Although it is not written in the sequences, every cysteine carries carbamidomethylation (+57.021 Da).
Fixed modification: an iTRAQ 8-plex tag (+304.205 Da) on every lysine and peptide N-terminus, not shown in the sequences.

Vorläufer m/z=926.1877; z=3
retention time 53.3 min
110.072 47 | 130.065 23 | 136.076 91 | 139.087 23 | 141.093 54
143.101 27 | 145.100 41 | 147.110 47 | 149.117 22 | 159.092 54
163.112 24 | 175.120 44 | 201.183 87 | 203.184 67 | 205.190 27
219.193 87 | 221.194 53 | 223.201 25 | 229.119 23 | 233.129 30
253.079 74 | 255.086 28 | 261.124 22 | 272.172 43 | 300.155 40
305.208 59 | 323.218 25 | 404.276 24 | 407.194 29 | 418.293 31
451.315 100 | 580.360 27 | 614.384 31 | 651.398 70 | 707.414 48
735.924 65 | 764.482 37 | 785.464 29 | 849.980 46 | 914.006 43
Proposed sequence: KLFTEADGVEQWIAEK
Confidence in the match: 99%
Other possibilities: none in contention
Modified residues: only the fixed ones
Bonds covered: 10 of 15
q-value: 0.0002
Precursor neutral mass: 2775.541 Da
Order taken from the database: K1-E5, A6-D7
Peak annotations:
110.072 47 = unassigned | 130.065 23 = unassigned | 136.076 91 = unassigned | 139.087 23 = unassigned | 141.093 54 = unassigned
143.101 27 = unassigned | 145.100 41 = unassigned | 147.110 47 = unassigned | 149.117 22 = unassigned | 159.092 54 = imm(W)
163.112 24 = unassigned | 175.120 44 = unassigned | 201.183 87 = unassigned | 203.184 67 = unassigned | 205.190 27 = unassigned
219.193 87 = unassigned | 221.194 53 = unassigned | 223.201 25 = unassigned | 229.119 23 = unassigned | 233.129 30 = unassigned
253.079 74 = unassigned | 255.086 28 = unassigned | 261.124 22 = unassigned | 272.172 43 = unassigned | 300.155 40 = unassigned
305.208 59 = unassigned | 323.218 25 = unassigned | 404.276 24 = unassigned | 407.194 29 = unassigned | 418.293 31 = unassigned
451.315 100 = y1 | 580.360 27 = y2 | 614.384 31 = b5 2+ | 651.398 70 = y3 | 707.414 48 = b7 2+
735.924 65 = b8 2+ | 764.482 37 = y4 | 785.464 29 = b9 2+ | 849.980 46 = b10 2+ | 914.006 43 = b11 2+

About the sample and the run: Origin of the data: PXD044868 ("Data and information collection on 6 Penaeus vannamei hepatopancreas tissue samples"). Sample origin: Penaeus vannamei. Sample details: material: hepatopancreas; treatment: white spot syndrome virus infection; time: 12 h post infection. Proteolysis: trypsin. The mass spectrometer was Q Exactive HF.